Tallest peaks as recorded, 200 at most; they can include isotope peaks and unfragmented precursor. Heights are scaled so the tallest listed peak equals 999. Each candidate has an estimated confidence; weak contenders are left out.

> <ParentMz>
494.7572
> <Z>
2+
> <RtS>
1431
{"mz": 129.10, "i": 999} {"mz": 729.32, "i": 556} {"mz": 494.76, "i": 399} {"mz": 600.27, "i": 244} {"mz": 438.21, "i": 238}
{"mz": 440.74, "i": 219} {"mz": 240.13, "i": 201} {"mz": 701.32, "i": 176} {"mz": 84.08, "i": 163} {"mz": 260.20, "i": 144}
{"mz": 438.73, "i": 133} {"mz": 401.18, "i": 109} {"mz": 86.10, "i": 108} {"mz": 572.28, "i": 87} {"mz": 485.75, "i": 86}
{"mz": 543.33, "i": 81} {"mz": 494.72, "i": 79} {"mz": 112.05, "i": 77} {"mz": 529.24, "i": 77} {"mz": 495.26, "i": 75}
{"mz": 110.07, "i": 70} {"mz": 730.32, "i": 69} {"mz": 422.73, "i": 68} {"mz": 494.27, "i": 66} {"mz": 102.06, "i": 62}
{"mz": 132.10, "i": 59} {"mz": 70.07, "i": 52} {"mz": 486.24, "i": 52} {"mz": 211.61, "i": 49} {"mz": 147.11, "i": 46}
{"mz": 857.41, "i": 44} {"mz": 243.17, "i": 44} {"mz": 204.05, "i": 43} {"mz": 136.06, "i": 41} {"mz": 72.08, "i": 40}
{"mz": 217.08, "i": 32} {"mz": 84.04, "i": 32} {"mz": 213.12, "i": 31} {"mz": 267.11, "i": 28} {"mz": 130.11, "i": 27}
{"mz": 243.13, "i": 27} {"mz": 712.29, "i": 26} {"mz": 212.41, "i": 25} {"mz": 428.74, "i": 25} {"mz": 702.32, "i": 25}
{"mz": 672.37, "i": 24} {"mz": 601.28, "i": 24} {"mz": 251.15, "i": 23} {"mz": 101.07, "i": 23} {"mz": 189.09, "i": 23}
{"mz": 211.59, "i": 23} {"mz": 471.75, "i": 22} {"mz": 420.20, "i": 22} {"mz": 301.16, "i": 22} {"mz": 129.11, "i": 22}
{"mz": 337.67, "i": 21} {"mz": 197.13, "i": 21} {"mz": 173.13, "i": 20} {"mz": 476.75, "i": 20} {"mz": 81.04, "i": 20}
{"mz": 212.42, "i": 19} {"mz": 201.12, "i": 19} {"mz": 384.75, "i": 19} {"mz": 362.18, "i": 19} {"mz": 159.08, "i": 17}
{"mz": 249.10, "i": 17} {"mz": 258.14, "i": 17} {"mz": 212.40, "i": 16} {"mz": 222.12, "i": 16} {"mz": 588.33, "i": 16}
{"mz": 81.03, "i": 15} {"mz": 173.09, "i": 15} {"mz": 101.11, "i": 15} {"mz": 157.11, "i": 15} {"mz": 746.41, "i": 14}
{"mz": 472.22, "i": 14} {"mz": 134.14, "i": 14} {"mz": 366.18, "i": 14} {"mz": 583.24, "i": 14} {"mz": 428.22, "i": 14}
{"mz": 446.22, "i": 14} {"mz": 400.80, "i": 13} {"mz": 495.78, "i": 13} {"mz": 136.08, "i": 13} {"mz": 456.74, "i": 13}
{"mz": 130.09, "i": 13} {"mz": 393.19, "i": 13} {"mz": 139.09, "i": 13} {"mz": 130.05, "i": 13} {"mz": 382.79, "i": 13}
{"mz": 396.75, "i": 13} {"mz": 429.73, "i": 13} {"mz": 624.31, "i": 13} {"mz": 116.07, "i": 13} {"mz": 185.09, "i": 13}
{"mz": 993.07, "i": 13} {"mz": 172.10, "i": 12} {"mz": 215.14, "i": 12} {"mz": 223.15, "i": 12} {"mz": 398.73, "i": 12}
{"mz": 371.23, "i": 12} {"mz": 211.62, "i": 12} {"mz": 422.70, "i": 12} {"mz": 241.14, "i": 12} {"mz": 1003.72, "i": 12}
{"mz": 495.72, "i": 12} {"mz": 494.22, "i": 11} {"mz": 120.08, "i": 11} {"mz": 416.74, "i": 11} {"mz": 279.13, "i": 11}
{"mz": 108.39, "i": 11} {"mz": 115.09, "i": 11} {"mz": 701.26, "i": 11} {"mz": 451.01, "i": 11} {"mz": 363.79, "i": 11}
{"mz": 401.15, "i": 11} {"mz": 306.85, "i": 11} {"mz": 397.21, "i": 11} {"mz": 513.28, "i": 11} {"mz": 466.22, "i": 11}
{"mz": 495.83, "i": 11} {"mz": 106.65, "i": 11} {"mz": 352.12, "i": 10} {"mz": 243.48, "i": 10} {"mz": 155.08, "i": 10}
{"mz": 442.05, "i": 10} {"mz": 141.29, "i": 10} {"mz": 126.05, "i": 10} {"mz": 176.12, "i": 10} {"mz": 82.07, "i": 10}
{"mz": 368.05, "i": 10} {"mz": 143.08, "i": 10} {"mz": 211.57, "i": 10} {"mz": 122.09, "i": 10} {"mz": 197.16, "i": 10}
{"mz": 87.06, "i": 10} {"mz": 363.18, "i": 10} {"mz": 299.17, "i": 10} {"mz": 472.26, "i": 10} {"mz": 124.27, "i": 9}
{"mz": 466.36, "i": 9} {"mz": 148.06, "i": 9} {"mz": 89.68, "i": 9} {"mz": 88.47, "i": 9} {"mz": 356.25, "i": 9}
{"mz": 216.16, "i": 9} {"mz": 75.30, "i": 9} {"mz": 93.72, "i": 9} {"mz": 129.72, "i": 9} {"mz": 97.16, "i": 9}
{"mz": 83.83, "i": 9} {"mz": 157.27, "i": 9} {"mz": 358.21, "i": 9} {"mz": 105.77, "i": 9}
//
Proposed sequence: REDAGAEKI
Probability correct: 99%
Next best: nothing close
Modified residues: none
Chemical formula: C40H69N13O16
Monoisotopic mass: 987.4985 Da
Error: +1.3 ppm
Share of listed intensity explained: 41%
Backbone bonds with an ion: 6 of 8
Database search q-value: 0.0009
Protein: Protein unc-45 homolog A (UNC45A, Q9H3U1)
Taxon: Homo sapiens
Marked peaks: 84.04: immonium E-H2O, 84.08: immonium K-NH3, 86.10: immonium L/I, 101.11: immonium K, 102.06: immonium E, 132.10: y1, 243.17: y2-NH3, 260.20: y2, 371.23: y3-H2O, 401.18: b3, 420.20: b8-H2O++, 472.22: b4, 485.75: parent-H2O++, 486.24: parent-NH3++, 494.76: parent++, 495.26: parent++ 13C, 529.24: b5, 572.28: a6, 583.24: b6-NH3, 588.33: y6, 600.27: b6, 601.28: b6 13C, 701.32: a7, 702.32: a7 13C, 712.29: b7-NH3, 729.32: b7, 730.32: b7 13C, 857.41: b8

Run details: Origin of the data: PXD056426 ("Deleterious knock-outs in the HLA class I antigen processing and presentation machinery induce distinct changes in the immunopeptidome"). The sample under study is from Homo sapiens. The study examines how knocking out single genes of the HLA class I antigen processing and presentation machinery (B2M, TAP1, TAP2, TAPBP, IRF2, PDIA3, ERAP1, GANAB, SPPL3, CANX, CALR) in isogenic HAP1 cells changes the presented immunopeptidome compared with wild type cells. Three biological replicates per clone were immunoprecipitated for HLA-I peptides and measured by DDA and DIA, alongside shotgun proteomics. Conditions of this sample: strain: HAP1; material: cultured cells; extract: HLA class I immunopeptides (W6/32 immunoprecipitation). Protease treatment was omitted before the peptides were measured. Run on Q Exactive HF, fragmented with HCD.